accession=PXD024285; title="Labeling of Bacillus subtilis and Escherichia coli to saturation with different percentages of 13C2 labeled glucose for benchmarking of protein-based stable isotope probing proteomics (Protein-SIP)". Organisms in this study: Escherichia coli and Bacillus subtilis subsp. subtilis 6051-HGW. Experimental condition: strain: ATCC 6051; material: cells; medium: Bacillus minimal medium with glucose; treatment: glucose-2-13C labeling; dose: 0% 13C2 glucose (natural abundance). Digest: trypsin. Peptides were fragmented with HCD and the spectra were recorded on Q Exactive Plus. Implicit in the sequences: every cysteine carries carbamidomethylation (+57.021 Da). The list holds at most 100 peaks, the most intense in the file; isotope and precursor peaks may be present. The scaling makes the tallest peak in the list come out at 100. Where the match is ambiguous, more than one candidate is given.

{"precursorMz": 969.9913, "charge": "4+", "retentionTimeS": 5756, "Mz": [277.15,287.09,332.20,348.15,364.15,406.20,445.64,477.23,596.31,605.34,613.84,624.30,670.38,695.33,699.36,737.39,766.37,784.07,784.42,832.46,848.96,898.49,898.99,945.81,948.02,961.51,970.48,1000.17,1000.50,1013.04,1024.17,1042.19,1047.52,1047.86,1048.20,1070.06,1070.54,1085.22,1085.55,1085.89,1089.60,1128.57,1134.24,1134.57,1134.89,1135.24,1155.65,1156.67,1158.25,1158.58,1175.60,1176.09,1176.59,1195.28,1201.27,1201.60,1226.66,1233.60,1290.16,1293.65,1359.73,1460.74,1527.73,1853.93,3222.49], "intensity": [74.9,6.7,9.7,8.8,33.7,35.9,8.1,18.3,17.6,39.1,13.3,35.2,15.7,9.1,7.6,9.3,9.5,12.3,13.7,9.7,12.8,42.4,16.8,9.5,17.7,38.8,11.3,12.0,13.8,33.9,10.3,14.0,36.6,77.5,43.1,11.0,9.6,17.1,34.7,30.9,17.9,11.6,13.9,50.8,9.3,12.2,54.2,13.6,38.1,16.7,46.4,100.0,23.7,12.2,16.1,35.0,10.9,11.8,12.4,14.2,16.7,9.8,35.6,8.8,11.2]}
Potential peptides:
- LYEAFLAAYKENNPNDEVVELDLHKENLPYLGR - 0.99
Protein match: FMN-dependent NADH:quinone oxidoreductase 1 (azoR1, O35022); Position in protein: 22-54; Protein's organism: Bacillus subtilis; Neutral mass: 3875.936 Da
Peaks accounted for: 605.34 y5, 832.46 y7, 961.51 y8, 1089.60 y9, 1226.66 y10, 613.84 y10^2+, 670.38 y11^2+, 784.42 y13^2+, 848.96 y14^2+, 898.49 y15^2+, 948.02 y16^2+, 1070.06 y18^2+, 1175.60 y20^2+, 784.07 y20^3+, 945.81 y24^3+, 1000.17 y25^3+, 1047.52 y27^3+, 1085.22 y28^3+, 1134.24 y29^3+, 277.15 b2, 406.20 b3, 477.23 b4, 624.30 b5, 737.39 b6, 1527.73 b13, 596.31 a5, 332.20 int(AFL), 348.15 int(EAF), 364.15 int(YEA), 898.99 y15^2+ isotope, 1000.50 y25^3+ isotope, 1047.86 y27^3+ isotope, 1048.20 y27^3+ 2nd isotope, 1085.55 y28^3+ isotope, 1085.89 y28^3+ 2nd isotope, 1134.57 y29^3+ isotope, 1176.09 y20^2+ isotope, 1176.59 y20^2+ 2nd isotope